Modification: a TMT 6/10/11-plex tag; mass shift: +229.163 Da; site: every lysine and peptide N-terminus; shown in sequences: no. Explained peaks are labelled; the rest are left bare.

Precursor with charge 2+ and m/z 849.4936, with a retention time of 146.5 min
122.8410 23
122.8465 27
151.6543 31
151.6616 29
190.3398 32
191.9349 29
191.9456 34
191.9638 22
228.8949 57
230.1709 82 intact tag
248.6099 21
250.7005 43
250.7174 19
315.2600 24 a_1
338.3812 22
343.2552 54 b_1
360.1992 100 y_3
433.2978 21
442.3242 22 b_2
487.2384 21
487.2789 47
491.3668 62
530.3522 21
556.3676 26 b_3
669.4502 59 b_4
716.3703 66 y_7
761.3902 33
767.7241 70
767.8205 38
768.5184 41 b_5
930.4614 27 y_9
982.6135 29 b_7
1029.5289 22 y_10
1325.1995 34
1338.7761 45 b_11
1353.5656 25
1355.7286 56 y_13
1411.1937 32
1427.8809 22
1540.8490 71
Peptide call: IVNLVVDAVADGQR - near certain, 99%
Modifications: only the fixed ones | Elemental formula: C71[13C]4H129N20[15N]O23 | Monoisotopic mass: 1696.9675 Da | Precursor error: +3.0 ppm | Matched intensity: 42% | Bond coverage: 7 of 13 | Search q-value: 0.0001 | Measured neutral mass: 1696.973 Da | Order taken from the database: V6-D7, A8-D11, G12-R14

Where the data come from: Derived from Lacticaseibacillus rhamnosus. The study compares the proteomes of naturally secreted extracellular vesicles (EVs) and artificially generated cell-derived vesicles (CDVs) from a water kefir isolate of Lactobacillus rhamnosus. The vesicle types were also compared in antioxidant and anti-inflammatory cell assays. Six samples were TMT 6-plex labelled and pooled into one LC-MS/MS run. Recorded for this sample: strain: BS-Pro-8 (KCTC 15876BP); material: bacterial vesicles (extracellular vesicles and cell-derived vesicles, pooled); method: TMT 6-plex, nano-LC C18, Orbitrap Exploris 480; tmt channels: extracellular vesicles and cell-derived vesicles. The proteins were cleaved with trypsin. The fragmentation method was HCD.